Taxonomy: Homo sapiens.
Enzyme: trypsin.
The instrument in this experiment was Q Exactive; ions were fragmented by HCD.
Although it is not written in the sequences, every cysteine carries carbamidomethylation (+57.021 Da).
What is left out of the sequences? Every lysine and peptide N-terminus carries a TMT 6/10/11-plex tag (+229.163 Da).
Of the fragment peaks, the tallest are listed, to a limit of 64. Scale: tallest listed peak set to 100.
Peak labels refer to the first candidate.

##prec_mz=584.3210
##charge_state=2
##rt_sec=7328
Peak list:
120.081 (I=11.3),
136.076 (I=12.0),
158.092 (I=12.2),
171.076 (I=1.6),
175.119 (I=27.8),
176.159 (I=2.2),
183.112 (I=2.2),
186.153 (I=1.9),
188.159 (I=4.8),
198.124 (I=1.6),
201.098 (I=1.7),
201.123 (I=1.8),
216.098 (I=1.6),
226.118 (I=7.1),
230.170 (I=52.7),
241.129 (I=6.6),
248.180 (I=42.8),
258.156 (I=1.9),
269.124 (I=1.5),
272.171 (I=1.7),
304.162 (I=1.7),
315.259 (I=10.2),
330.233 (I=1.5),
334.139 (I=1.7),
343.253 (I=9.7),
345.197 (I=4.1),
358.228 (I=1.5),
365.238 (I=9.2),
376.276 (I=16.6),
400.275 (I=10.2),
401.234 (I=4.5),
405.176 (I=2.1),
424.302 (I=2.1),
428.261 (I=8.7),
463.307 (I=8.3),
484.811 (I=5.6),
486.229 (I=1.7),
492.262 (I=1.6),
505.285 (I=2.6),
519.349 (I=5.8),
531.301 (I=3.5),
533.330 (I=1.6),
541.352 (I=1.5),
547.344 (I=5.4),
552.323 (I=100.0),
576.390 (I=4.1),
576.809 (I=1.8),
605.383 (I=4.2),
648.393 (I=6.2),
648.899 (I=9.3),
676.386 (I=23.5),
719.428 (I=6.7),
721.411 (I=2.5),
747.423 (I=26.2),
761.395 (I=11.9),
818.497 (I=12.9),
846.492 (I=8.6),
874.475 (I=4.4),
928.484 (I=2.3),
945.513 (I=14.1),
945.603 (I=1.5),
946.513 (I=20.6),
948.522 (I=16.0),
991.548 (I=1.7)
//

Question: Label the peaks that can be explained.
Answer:
parent-CH4SO++ 552.323
cleaved tag 230.170
y1 175.119
b5 747.423
b4 676.386
a6 818.497
y1-NH3 158.092
y7-CH4SO 761.395
Imm-F 120.081
b2 400.275
a1 315.259
b1 343.253
y4-CH4SO 428.261
b6 846.492
a5 719.428
a4 648.393
a3 519.349
b3 547.344
internal GFEA 405.176
y2-CH4SO 258.156
internal GFE 334.139
y4 492.262

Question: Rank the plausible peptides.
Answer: IGFEAVM[+15.9949]R, 99%

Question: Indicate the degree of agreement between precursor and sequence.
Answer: A theoretical m/z of 584.3233 puts the error at -4.0 ppm.

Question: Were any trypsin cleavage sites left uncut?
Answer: There are none.

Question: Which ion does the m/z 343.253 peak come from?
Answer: For m/z 343.253, the assignment is b1: the first residue (I), charge 1+.

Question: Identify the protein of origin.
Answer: Protein transport protein Sec24A (SEC24A, O95486), residues 743 to 750; the same sequence is also encoded elsewhere (other genes: 1).